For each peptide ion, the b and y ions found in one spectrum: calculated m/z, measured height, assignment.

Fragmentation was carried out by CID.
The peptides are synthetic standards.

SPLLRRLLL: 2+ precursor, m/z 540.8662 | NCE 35
185.092 = 10% (b2);
245.186 = 17% (y2);
284.184 = 1% (b5(2+));
298.176 = 27% (b3);
335.740 = 5% (y5(2+));
358.270 = 2% (y3);
362.235 = 83% (b6(2+));
392.282 = 17% (y6(2+));
411.260 = 28% (b4);
418.777 = 61% (b7(2+));
448.824 = 8% (y7(2+));
475.319 = 100% (b8(2+));
497.350 = 33% (y8(2+));
514.371 = 39% (y4);
567.361 = 15% (b5);
670.472 = 7% (y5);
723.462 = 11% (b6);
783.556 = 5% (y6);
836.547 = 9% (b7);
896.640 = 3% (y7);
949.631 = 5% (b8);
993.693 = 1% (y8)

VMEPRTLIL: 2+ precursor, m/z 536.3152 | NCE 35
231.116 = 8% (b2);
245.186 = 14% (y2);
307.160 = 1% (b5(2+));
308.213 = 1% (y5(2+));
356.739 = 1% (y6(2+));
358.270 = 2% (y3);
360.159 = 8% (b3);
414.226 = 18% (b7(2+));
421.261 = 9% (y7(2+));
457.212 = 13% (b4);
459.318 = 1% (y4);
470.768 = 100% (b8(2+));
486.781 = 9% (y8(2+));
613.313 = 1% (b5);
615.419 = 1% (y5);
712.472 = 24% (y6);
714.360 = 3% (b6);
827.444 = 24% (b7);
841.514 = 23% (y7);
940.528 = 17% (b8);
972.555 = 1% (y8)

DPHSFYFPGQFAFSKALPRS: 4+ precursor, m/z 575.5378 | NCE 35
180.106 = 1% (y3(2+));
213.087 = 1% (b2);
219.093 = 1% (b4(2+));
224.478 = 1% (y6(3+));
253.489 = 1% (y7(3+));
262.151 = 1% (y2);
272.166 = 1% (y5(2+));
302.512 = 1% (y8(3+));
326.191 = 1% (y9(3+));
336.214 = 1% (y6(2+));
350.146 = 1% (b3);
359.204 = 2% (y3);
374.158 = 1% (b6(2+));
375.213 = 1% (y10(3+));
379.730 = 1% (y7(2+));
417.900 = 1% (y11(3+));
437.178 = 1% (b4);
453.264 = 1% (y8(2+));
469.258 = 100% (y13(3+));
472.288 = 1% (y4);
488.782 = 1% (y9(2+));
496.219 = 5% (b8(2+));
524.730 = 2% (b9(2+));
543.325 = 1% (y5);
562.317 = 4% (y10(2+));
584.246 = 1% (b5);
586.275 = 1% (b15(3+));
588.759 = 1% (b10(2+));
609.954 = 1% (b16(3+));
621.658 = 1% (y16(3+));
626.346 = 4% (y11(2+));
647.649 = 2% (b17(3+));
650.668 = 1% (y17(3+));
654.857 = 10% (y12(2+));
662.293 = 1% (b11(2+));
671.420 = 1% (y6);
696.355 = 1% (y18(3+));
697.812 = 1% (b12(2+));
703.383 = 47% (y13(2+));
747.310 = 7% (b6);
758.452 = 1% (y7);
771.346 = 1% (b13(2+));
776.917 = 1% (y14(2+));
814.862 = 1% (b14(2+));
858.449 = 1% (y15(2+));
878.910 = 1% (b15(2+));
894.378 = 17% (b7);
905.520 = 1% (y8);
914.428 = 1% (b16(2+));
970.970 = 1% (b17(2+));
991.431 = 1% (b8);
1019.497 = 1% (b18(2+));
1048.452 = 1% (b9);
1123.626 = 1% (y10);
1176.511 = 1% (b10)

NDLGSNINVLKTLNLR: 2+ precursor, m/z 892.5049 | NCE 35
288.203 = 2% (y2);
343.161 = 7% (b3);
400.183 = 2% (b4);
402.246 = 8% (y3);
487.215 = 3% (b5);
515.330 = 16% (y4);
592.380 = 3% (y10(2+));
601.258 = 4% (b6);
616.378 = 57% (y5);
635.344 = 2% (b12(2+));
649.401 = 8% (y11(2+));
692.917 = 12% (y12(2+));
714.342 = 10% (b7);
721.428 = 20% (y13(2+));
744.473 = 38% (y6);
748.907 = 6% (b14(2+));
777.970 = 100% (y14(2+));
828.385 = 30% (b8);
835.483 = 12% (y15(2+));
857.557 = 62% (y7);
927.453 = 10% (b9);
956.625 = 17% (y8);
1040.537 = 9% (b10);
1070.668 = 50% (y9);
1168.632 = 5% (b11);
1183.752 = 18% (y10);
1269.680 = 9% (b12);
1297.795 = 12% (y11);
1382.764 = 4% (b13);
1384.827 = 6% (y12);
1441.849 = 18% (y13);
1496.807 = 4% (b14);
1554.933 = 1% (y14);
1609.891 = 4% (b15)

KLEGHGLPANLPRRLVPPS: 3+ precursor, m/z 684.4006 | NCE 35
203.103 = 2% (y2);
242.186 = 2% (b2);
283.158 = 1% (b5(2+));
300.155 = 13% (y3);
368.211 = 1% (b7(2+));
371.229 = 5% (b3);
399.224 = 1% (y4);
428.250 = 3% (b4);
452.256 = 1% (b9(2+));
461.285 = 2% (y8(2+));
509.277 = 2% (b10(2+));
512.308 = 1% (y5);
517.827 = 5% (y9(2+));
565.309 = 10% (b5);
610.367 = 5% (y11(2+));
614.346 = 1% (b12(2+));
622.331 = 1% (b6);
658.893 = 24% (y12(2+));
668.409 = 5% (y6);
692.396 = 1% (b13(2+));
715.436 = 14% (y13(2+));
735.415 = 8% (b7);
743.946 = 87% (y14(2+));
770.447 = 1% (b14(2+));
812.476 = 48% (y15(2+));
826.989 = 2% (b15(2+));
832.468 = 5% (b8);
840.986 = 100% (y16(2+));
876.523 = 17% (b16(2+));
903.505 = 1% (b9);
905.508 = 80% (y17(2+));
921.563 = 1% (y8);
962.050 = 44% (y18(2+));
973.576 = 2% (b18(2+));
1017.548 = 2% (b10);
1034.647 = 1% (y9);
1130.632 = 1% (b11);
1148.690 = 1% (y10);
1316.780 = 1% (y12);
1383.786 = 1% (b13);
1486.885 = 1% (y14)

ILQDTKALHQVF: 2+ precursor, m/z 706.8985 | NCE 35
227.175 = 5% (b2);
265.155 = 2% (y2);
350.205 = 1% (b6(2+));
355.234 = 5% (b3);
393.213 = 4% (y3);
442.266 = 1% (b8(2+));
470.261 = 7% (b4);
472.272 = 1% (y8(2+));
510.795 = 3% (b9(2+));
530.272 = 18% (y4);
571.309 = 8% (b5);
574.825 = 48% (b10(2+));
593.814 = 13% (y10(2+));
624.359 = 100% (b11(2+));
643.356 = 13% (y5);
650.356 = 11% (y11(2+));
699.404 = 1% (b6);
714.393 = 2% (y6);
770.441 = 6% (b7);
842.488 = 6% (y7);
883.525 = 20% (b8);
943.536 = 13% (y8);
1020.584 = 28% (b9);
1058.563 = 11% (y9);
1148.642 = 3% (b10);
1186.621 = 6% (y10);
1247.711 = 1% (b11);
1299.706 = 1% (y11)

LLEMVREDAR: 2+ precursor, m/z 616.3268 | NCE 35
175.119 = 1% (y1);
227.175 = 1% (b2);
246.156 = 48% (y2);
323.667 = 1% (y5(2+));
356.218 = 1% (b3);
361.183 = 1% (y3);
373.201 = 1% (y6(2+));
436.239 = 1% (b7(2+));
438.721 = 3% (y7(2+));
487.258 = 1% (b4);
490.226 = 1% (y4);
503.243 = 1% (y8(2+));
529.271 = 1% (b9(2+));
559.785 = 1% (y9(2+));
586.327 = 1% (b5);
646.327 = 1% (y5);
742.428 = 1% (b6);
745.395 = 1% (y6);
871.471 = 2% (b7);
876.436 = 1% (y7);
986.498 = 100% (b8);
1005.478 = 1% (y8);
1057.535 = 2% (b9);
1118.562 = 1% (y9)

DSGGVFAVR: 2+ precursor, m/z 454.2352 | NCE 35
175.119 = 10% (y1);
203.066 = 11% (b2);
246.650 = 1% (y4(2+));
260.088 = 1% (b3);
274.187 = 8% (y2);
296.184 = 1% (y5(2+));
317.109 = 9% (b4);
324.695 = 1% (y6(2+));
345.224 = 16% (y3);
353.206 = 2% (y7(2+));
396.722 = 3% (y8(2+));
416.178 = 50% (b5);
492.293 = 100% (y4);
563.246 = 8% (b6);
591.361 = 10% (y5);
634.283 = 5% (b7);
648.383 = 7% (y6);
705.404 = 29% (y7);
733.352 = 6% (b8);
792.436 = 1% (y8)

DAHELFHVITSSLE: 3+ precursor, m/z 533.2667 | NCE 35
187.071 = 1% (b2);
227.090 = 1% (b4(2+));
261.145 = 11% (y2);
324.130 = 1% (b3);
348.177 = 1% (y3);
357.166 = 1% (b6(2+));
425.696 = 1% (b7(2+));
435.209 = 2% (y4);
443.237 = 1% (y8(2+));
453.173 = 1% (b4);
475.230 = 10% (b8(2+));
536.256 = 1% (y5);
566.257 = 1% (b5);
573.314 = 1% (y10(2+));
582.296 = 8% (b10(2+));
625.812 = 17% (b11(2+));
669.328 = 61% (b12(2+));
713.325 = 1% (b6);
725.870 = 100% (b13(2+));
741.883 = 1% (y13(2+));
748.409 = 1% (y7);
850.384 = 1% (b7);
885.468 = 1% (y8);
949.453 = 1% (b8);
1032.536 = 1% (y9);
1062.537 = 3% (b9);
1145.620 = 1% (y10);
1163.584 = 1% (b10);
1250.616 = 1% (b11);
1337.648 = 1% (b12)

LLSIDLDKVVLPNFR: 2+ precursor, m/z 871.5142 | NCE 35
314.207 = 3% (b3);
322.187 = 2% (y2);
422.756 = 1% (y7(2+));
427.292 = 1% (b4);
436.230 = 1% (y3);
486.803 = 2% (y8(2+));
499.300 = 2% (b9(2+));
533.283 = 100% (y4);
542.318 = 9% (b5);
544.317 = 5% (y9(2+));
548.834 = 1% (b10(2+));
600.859 = 4% (y10(2+));
605.376 = 1% (b11(2+));
646.367 = 74% (y5);
655.403 = 4% (b6);
658.372 = 10% (y11(2+));
714.914 = 5% (y12(2+));
745.436 = 86% (y6);
758.430 = 43% (y13(2+));
770.429 = 14% (b7);
784.458 = 4% (b14(2+));
814.972 = 8% (y14(2+));
844.504 = 67% (y7);
898.524 = 8% (b8);
972.599 = 43% (y8);
997.593 = 40% (b9);
1087.626 = 35% (y9);
1096.661 = 32% (b10);
1200.710 = 20% (y10);
1209.745 = 48% (b11);
1306.798 = 1% (b12);
1315.737 = 20% (y11);
1420.841 = 1% (b13);
1428.821 = 2% (y12);
1515.853 = 6% (y13);
1567.909 = 2% (b14)